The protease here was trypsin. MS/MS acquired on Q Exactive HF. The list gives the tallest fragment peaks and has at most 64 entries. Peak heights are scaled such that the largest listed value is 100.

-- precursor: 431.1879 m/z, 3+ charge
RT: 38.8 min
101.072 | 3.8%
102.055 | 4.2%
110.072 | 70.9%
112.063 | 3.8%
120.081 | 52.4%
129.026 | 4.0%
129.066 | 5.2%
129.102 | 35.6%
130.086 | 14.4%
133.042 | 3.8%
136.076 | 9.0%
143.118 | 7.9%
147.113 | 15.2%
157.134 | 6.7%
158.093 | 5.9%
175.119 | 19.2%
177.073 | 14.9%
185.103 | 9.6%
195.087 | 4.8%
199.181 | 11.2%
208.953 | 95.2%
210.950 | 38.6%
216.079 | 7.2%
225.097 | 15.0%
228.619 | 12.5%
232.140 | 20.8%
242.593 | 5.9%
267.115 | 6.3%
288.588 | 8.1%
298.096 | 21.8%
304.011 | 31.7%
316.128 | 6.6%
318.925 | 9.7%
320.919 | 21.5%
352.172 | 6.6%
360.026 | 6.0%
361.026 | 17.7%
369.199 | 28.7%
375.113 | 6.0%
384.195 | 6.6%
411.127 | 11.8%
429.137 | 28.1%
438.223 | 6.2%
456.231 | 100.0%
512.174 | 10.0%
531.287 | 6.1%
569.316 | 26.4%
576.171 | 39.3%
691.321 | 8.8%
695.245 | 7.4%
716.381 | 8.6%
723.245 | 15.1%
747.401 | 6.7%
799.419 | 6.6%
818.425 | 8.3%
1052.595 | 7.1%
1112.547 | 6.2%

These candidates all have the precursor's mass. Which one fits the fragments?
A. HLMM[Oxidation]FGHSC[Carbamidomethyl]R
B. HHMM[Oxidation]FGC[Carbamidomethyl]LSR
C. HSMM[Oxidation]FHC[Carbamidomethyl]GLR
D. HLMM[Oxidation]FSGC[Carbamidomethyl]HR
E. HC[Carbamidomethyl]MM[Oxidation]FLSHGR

E, which is HC[Carbamidomethyl]MM[Oxidation]FLSHGR. A count of matched b and y ions gives 1 for A, 1 for B, 2 for C, 1 for D and 13 for E.

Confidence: very high, 99%
Assigned peaks:
110.07  imm H
120.08  imm F
133.04  imm C(cam)
158.09  y1-NH3
175.12  y1
185.10  y3^2+
195.09  internal HG
225.10  internal SH
228.62  y4^2+
232.14  y2
288.59  b4^2+
298.10  b2
352.17  y3-NH3
369.20  y3
411.13  b3-H2O
429.14  b3
438.22  y4-H2O
456.23  y4
512.17  b4-CH4SO
569.32  y5
576.17  b4
695.25  a5
716.38  y6
723.25  b5
799.42  y7-CH4SO